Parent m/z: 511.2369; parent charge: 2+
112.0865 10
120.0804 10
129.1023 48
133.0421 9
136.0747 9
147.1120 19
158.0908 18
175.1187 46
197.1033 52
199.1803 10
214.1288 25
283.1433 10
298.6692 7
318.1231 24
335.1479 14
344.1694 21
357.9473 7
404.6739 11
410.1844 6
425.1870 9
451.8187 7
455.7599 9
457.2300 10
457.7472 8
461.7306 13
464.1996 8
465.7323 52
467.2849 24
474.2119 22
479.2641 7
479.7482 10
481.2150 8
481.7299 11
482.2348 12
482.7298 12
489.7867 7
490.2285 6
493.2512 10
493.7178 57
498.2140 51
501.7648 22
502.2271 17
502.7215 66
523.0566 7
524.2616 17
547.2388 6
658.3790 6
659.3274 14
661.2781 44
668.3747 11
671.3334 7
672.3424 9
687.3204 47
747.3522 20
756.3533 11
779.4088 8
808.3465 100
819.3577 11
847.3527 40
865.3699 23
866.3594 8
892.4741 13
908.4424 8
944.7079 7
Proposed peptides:
1) GRFYYC[Carbamidomethyl]R | 99%
Calculated mass: 1020.4600 Da; Error: -0.7 ppm; Intensity explained: 56%; Bonds covered: 6 of 6; Precursor neutral mass: 1020.459 Da; Stretches of unproven order: none
What each peak is:
175.1187	y1
335.1479	y2
498.2140	y3
661.2781	y4
808.3465	y5
404.6739	y5++
482.7298	y6++
214.1288	b2
524.2616	b4
687.3204	b5
344.1694	b5++
847.3527	b6
158.0908	y1-NH3
318.1231	y2-NH3
474.2119	y6-NH3++
197.1033	b2-NH3
659.3274	a5
819.3577	a6
502.2271	precursor-H2O++
502.7215	precursor-NH3++
112.0865	imm R-NH3
120.0804	imm F
133.0421	imm C(cam)
136.0747	imm Y

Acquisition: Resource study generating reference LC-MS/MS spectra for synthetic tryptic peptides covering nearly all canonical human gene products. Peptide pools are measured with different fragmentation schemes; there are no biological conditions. Sample details: run type: standard. Fragmentation was done with HCD. The sample consists of synthetic peptides.